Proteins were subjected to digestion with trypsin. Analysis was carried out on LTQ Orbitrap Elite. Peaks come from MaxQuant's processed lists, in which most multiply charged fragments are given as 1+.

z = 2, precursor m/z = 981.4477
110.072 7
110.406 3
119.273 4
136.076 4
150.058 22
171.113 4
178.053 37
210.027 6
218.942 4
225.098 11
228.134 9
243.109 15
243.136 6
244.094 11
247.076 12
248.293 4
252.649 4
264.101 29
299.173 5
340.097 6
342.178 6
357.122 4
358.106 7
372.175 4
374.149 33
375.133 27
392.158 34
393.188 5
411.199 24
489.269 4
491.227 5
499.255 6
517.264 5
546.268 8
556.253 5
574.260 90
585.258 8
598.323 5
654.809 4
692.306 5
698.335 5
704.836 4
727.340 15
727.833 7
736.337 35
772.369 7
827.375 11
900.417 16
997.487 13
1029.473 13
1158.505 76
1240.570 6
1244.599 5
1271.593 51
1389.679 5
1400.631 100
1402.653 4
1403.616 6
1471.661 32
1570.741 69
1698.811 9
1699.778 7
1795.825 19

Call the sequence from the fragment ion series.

The precursor, m/z 981.4477 with charge state 2+, has neutral mass 1960.881 Da.

y series, read from the C-terminus, beginning at water plus a proton (19.018):
y1 150.058: +131.040 = M
y2 264.101: +114.043 = N
y3 392.158: +128.057 = Q
y4 491.227: +99.069 = V
From the last y ion up to MH+: 1470.66 = an unread stretch

b series, reading in from the N-terminus, initial value a proton (1.007):
b2 225.098: +224.091 = a gap that fits H + S (order open)
b4 411.199: +186.101 = a gap that fits S + V (order open)
b5 574.260: +163.061 = Y
b7 772.369: +198.109 = a gap that fits P + T (order open)
b8 900.417: +128.048 = Q
b9 1029.473: +129.056 = E
b10 1158.505: +129.032 = E
b11 1271.593: +113.088 = L/I
b12 1400.631: +129.038 = E
b13 1471.661: +71.030 = A
b14 1570.741: +99.080 = V
b15 1698.811: +128.070 = Q
From the last b ion to the whole peptide (MH+ - H2O): 245.07 = a gap that fits M + N (order open)

Putting the steps together: {224.091}{186.101}Y{198.109}QEELEAVQNM. This is not a full sequence. Read L as L or I.

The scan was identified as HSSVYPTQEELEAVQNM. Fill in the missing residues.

224.091: HS, 224.091 by calculation
186.101: SV, 186.100 by calculation
198.109: PT, 198.100 by calculation
The whole peptide comes to 1960.884 Da, against 1960.881 measured.

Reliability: 0.99
Fragment annotation:
| m/z | ion |
|---|---|
| 110.07 | immonium H |
| 136.08 | immonium Y |
| 150.06 | y1 |
| 171.11 | AV internal |
| 225.10 | b2 |
| 228.13 | VQ internal |
| 243.11 | QN internal |
| 243.14 | EL internal |
| 247.08 | y2-NH3 |
| 264.10 | y2 |
| 299.17 | AVQ internal |
| 342.18 | VQN internal |
| 372.18 | EEL internal |
| 374.15 | y3-H2O |
| 375.13 | y3-NH3 |
| 392.16 | y3 |
| 393.19 | b4-H2O |
| 411.20 | b4 |
| 491.23 | y4 |
| 546.27 | a5 |
| 556.25 | b5-H2O |
| 574.26 | b5 |
| 692.31 | b12-NH3++ |
| 698.34 | PTQEEL internal |
| 727.34 | b13-H2O++ |
| 727.83 | b13-NH3++ |
| 736.34 | b13++ |
| 772.37 | b7 |
| 900.42 | b8 |
| 1029.47 | b9 |
| 1158.51 | b10 |
| 1271.59 | b11 |
| 1400.63 | b12 |
| 1471.66 | b13 |
| 1570.74 | b14 |
| 1698.81 | b15 |
| 1795.83 | b16-NH3 |